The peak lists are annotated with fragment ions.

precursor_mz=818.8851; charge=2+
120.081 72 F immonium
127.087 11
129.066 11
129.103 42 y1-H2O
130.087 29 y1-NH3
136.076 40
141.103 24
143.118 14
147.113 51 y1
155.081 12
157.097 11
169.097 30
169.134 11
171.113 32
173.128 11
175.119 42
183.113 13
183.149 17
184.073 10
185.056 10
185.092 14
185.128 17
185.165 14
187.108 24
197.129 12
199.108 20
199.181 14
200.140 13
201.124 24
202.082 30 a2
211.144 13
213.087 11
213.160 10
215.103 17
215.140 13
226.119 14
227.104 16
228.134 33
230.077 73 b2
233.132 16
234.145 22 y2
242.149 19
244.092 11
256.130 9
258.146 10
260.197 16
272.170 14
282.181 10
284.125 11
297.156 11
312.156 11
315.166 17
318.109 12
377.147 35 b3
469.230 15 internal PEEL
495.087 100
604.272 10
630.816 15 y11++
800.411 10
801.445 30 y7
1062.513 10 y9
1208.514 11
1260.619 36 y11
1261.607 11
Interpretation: NDFPTC[+57.0215]TPEELVSK
Probability: 90%
PTMs: carbamidomethylation on C6 | Mass error: +6.5 ppm | Bonds covered: 6 of 13 | From protein: TASPase homolog (tasp-1, G5EF83) | Protein's organism: Caenorhabditis elegans | Order taken from the database: N1-D2, P4-T5, C6-T7, P8-V12

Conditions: Organisms in this study: Caenorhabditis elegans and Homo sapiens. The study examines how metazoan cells clear proteins made by stop codon readthrough into the 3′UTR, involving the BAG6 chaperone complex and the ribosome collision sensor GCN1. Proteomics covers affinity pull-downs (GFP-Trap interactome and mRNA pull-down of a YFP reporter) from C. elegans and samples from human HEK293 cells. Enzyme: trypsin. Precursors were fragmented using HCD; instrument: Q Exactive HF.